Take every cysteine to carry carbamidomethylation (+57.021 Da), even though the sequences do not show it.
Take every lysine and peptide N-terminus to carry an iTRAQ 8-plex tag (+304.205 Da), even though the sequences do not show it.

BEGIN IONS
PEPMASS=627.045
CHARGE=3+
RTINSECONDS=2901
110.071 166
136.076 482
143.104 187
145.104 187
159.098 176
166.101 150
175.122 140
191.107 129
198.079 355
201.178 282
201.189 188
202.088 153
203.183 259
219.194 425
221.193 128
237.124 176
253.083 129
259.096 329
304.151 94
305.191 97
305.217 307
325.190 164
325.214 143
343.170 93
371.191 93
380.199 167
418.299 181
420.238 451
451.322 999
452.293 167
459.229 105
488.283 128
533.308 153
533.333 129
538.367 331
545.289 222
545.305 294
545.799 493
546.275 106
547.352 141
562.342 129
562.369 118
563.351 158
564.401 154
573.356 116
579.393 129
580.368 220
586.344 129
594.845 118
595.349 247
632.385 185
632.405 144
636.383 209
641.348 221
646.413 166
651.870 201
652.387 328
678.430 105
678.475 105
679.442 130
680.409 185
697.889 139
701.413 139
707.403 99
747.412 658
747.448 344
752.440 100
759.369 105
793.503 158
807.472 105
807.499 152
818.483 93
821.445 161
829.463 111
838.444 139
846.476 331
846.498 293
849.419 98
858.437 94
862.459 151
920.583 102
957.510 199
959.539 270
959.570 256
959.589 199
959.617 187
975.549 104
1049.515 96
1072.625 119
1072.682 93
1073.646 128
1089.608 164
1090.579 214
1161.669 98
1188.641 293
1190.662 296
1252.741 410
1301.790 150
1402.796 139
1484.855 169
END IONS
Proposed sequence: DLVDVLLEVQK - 99%
Modified residues: only the fixed ones
What each peak is: y1 = 451.32 | b4 = 747.41 | b1 = 420.24 | cleaved tag = 305.22 | b5 = 846.50 | b6 = 959.57 | b3 = 632.39 | y4 = 807.50 | b2 = 533.33 | y2-NH3 = 562.34 | y2 = 579.39 | y5 = 920.58 | b7 = 1072.68

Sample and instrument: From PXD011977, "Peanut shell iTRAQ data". The sample material stems from Arachis hypogaea. Sample conditions: run type: fraction series; material: shell; extract: high-pH reversed-phase peptide fraction; itraq channels: mixed treatment conditions. For digestion, trypsin was used. Instrument = TripleTOF 5600.